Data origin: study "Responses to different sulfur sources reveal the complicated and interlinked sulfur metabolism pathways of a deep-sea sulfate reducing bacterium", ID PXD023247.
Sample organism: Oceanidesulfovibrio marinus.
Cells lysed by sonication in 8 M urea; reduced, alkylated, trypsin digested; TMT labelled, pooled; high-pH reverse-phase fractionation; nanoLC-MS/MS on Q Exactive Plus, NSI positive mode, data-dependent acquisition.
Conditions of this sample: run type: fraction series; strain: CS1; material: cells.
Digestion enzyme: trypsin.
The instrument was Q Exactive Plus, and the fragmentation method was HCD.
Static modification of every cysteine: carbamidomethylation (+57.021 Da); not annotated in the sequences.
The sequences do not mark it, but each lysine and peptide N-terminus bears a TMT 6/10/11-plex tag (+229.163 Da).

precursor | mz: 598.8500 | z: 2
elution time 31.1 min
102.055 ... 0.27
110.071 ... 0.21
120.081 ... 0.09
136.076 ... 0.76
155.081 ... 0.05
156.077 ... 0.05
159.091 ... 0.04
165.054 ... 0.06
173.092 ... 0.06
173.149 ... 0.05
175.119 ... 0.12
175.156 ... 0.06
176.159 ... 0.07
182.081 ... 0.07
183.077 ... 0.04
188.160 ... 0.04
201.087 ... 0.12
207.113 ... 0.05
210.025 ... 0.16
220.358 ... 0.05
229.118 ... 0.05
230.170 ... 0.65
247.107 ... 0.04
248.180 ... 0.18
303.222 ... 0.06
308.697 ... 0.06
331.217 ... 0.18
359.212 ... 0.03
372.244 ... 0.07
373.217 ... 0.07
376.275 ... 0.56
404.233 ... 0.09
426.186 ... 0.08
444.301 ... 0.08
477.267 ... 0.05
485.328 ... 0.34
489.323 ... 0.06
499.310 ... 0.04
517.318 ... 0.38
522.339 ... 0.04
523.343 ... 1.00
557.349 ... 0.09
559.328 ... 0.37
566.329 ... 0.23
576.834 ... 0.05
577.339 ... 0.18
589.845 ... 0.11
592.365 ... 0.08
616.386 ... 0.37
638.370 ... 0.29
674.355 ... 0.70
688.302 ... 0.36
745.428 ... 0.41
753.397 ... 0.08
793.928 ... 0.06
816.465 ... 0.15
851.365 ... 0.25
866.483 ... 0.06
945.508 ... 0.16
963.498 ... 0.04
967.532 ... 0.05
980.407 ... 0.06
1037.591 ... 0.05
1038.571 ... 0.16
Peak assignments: -
Rank 1: no peptide assigned